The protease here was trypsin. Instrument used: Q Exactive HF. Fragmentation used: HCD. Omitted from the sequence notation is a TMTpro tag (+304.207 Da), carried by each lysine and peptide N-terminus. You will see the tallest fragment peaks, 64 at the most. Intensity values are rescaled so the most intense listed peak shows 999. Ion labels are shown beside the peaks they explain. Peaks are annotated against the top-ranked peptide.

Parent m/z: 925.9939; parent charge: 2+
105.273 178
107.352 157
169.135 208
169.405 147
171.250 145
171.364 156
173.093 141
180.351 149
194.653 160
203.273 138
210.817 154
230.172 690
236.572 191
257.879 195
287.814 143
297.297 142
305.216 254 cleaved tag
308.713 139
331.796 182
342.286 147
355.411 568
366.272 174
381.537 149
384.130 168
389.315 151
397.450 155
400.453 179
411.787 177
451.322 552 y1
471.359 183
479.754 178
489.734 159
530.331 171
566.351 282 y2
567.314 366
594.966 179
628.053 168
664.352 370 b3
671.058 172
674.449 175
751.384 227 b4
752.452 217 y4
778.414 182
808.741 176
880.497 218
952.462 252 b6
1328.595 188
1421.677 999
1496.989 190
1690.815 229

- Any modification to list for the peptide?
  No, none.

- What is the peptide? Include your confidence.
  {"TEESSNFSVDK": "99%"}